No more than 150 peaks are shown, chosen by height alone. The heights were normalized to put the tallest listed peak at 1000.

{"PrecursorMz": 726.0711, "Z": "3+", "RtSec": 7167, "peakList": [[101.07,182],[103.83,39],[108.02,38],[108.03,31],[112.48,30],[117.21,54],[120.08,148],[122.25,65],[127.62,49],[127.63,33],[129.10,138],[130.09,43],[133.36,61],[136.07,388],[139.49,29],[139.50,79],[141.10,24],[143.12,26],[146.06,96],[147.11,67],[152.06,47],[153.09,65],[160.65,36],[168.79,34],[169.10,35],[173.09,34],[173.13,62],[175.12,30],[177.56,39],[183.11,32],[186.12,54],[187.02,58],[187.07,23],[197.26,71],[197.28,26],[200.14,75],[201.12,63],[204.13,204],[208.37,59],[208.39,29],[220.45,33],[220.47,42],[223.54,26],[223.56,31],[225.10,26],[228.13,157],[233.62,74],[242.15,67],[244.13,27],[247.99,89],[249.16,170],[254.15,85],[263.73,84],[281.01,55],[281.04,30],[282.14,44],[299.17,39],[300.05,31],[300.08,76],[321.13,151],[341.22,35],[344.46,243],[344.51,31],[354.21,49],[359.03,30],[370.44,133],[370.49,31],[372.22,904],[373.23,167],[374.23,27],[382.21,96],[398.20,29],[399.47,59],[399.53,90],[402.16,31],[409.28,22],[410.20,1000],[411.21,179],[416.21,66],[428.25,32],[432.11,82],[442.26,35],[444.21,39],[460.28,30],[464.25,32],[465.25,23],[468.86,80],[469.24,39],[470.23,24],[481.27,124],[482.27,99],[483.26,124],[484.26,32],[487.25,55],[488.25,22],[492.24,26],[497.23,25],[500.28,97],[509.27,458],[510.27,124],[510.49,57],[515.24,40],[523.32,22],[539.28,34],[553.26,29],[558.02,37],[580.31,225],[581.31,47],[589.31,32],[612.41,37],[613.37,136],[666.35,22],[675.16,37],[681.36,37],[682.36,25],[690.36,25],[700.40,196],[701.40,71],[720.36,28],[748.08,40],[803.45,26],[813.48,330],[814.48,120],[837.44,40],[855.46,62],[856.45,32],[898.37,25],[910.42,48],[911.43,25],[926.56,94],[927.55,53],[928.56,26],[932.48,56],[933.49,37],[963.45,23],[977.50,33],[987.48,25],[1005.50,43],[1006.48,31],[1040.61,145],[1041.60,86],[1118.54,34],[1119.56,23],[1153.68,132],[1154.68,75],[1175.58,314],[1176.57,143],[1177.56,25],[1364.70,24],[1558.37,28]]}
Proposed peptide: (-17.03)-QGIQVATGDGILNLLSLQPAGK
How sure: almost certain
Modified residues: cyclisation to pyroglutamate on the N-terminus; Calculated mass: 2175.1899 Da; Matched intensity: 55%; Backbone bonds with an ion: 16 of 21; Source protein: Methionyl-tRNA formyltransferase (fmt, Q8X8F1); Residues: 271-292; Residues the ladder does not order: Q1-I3, G8-G10, P19-A20
Marked peaks:
m/z 101.07: imm. Q
m/z 129.10: y1-H2O+
m/z 130.09: y1-NH3+
m/z 141.10: int. PA-CO
m/z 147.11: y1+
m/z 169.10: int. PA
m/z 173.09: int. AT
m/z 173.13: int. LS-CO
m/z 183.11: int. LS-H2O
m/z 186.12: y2-H2O+
m/z 200.14: int. QV-CO
m/z 201.12: int. LS
m/z 204.13: y2+
m/z 228.13: int. QV
m/z 242.15: int. IQ
m/z 254.15: a3+
m/z 282.14: b3+
m/z 299.17: int. GIQ
m/z 341.22: int. IQV
m/z 354.21: y4-H2O+
m/z 372.22: y4+
m/z 373.23: y4+ iso1
m/z 374.23: y4+ iso2
m/z 382.21: a4+
m/z 410.20: b4+
m/z 411.21: b4+ iso1
m/z 428.25: int. NLLS
m/z 481.27: a5+
m/z 483.26: y5-NH3+
m/z 484.26: y5-NH3+ iso1
m/z 492.24: b5-NH3+
m/z 500.28: y5+
m/z 509.27: b5+
m/z 510.27: b5+ iso1
m/z 580.31: b6+
m/z 581.31: b6+ iso1
m/z 613.37: y6+
m/z 681.36: b7+
m/z 682.36: b7+ iso1
m/z 700.40: y7+
m/z 701.40: y7+ iso1
m/z 720.36: b8-H2O+
m/z 813.48: y8+
m/z 814.48: y8+ iso1
m/z 910.42: b10+
m/z 911.43: b10+ iso1
m/z 926.56: y9+
m/z 1005.50: b11-H2O+
m/z 1006.48: b11-NH3+
m/z 1040.61: y10+
m/z 1119.56: b12-NH3+
m/z 1153.68: y11+
m/z 1154.68: y11+ iso1
Another precursor seems to contribute: YLGGEELTEAEIK (2+), giving y4+ 460.28, y6+ 690.36, y7+ 803.45, y11+ 1175.58

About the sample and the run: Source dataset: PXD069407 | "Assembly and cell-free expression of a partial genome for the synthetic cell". Sample details: material: cell-free expression reaction (PURE system); time: 16 h at 37 °C; extract: tryptic digest. The digesting enzyme was trypsin. Acquisition was done on Q Exactive.